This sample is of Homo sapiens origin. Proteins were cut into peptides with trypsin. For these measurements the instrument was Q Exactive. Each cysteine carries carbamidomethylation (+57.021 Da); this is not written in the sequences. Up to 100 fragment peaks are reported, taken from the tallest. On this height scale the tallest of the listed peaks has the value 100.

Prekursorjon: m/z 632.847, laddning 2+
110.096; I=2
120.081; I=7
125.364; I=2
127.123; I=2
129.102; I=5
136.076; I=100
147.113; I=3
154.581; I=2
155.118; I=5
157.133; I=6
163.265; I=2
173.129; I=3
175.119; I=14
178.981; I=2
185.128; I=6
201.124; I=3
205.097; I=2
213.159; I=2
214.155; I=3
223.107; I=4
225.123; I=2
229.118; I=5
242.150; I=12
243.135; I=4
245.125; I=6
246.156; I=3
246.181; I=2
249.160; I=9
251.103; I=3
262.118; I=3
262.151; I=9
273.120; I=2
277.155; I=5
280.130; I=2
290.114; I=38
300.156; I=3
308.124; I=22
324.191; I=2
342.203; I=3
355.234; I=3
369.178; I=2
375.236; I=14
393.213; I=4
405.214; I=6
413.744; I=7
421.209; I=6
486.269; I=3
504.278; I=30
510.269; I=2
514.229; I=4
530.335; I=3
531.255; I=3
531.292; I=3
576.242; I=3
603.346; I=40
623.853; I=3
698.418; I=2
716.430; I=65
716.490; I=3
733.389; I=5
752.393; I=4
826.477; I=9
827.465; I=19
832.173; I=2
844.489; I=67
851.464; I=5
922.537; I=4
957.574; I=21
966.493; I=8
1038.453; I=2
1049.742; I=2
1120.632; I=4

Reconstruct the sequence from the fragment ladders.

Precursor m/z = 632.847, charge = 2+, neutral mass = 1263.679 Da.

y ladder as read from the C-terminus, with water plus a proton (19.018) as the base:
y1 175.119: +156.101 = R
y2 262.151: +87.032 = S
y3 375.236: +113.085 = L/I
y4 504.278: +129.042 = E
y5 603.346: +99.068 = V
y6 716.430: +113.084 = L/I
y7 844.489: +128.059 = Q
y8 957.574: +113.085 = L/I
y9 1120.632: +163.058 = Y
Subtracting the last y ion from MH+: 144.05 = tentatively G + S, order unknown

Starting from a proton (1.007), the b series reads from the N-terminus:
b ion 308.124: +307.117 = tentatively C(+57.02) + F, order unknown
b ion 421.209: +113.085 = L/I

So far the sequence reads (144.05 Da)YLQLVELSR, with masses in place of the unread parts. I and L are not distinguished.

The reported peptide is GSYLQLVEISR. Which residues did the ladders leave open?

- GS: calculated 144.053, observed 144.05
The whole peptide comes to 1263.682 Da, against 1263.679 measured.

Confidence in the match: very strong, 99%
Fragment assignments: 136.076 is immonium Y; 844.489 is y7; 716.430 is y6; 603.346 is y5; 290.114 is b3-H2O; 504.278 is y4; 308.124 is b3; 957.574 is y8; 827.465 is y7-NH3; 175.119 is y1; 375.236 is y3; 242.150 is internal LQ; 262.151 is y2; 249.160 is internal YL-CO; 826.477 is y7-H2O; 413.744 is y7-H2O^2; 245.125 is y2-NH3; 421.209 is b4; 405.214 is internal YLQ; 229.118 is internal VE; 277.155 is internal YL; 393.213 is a4; 243.135 is internal EI; 223.107 is internal SY-CO; 1120.632 is y9; 342.203 is internal LVE; 486.269 is y4-H2O; 531.255 is b5-H2O; 201.124 is internal IS; 355.234 is internal LQL; 173.129 is internal IS-CO; 251.103 is internal SY; 214.155 is internal LQ-CO; 280.130 is a3; 698.418 is y6-H2O; 324.191 is internal LVE-H2O; 213.159 is internal LV; 225.123 is internal EI-H2O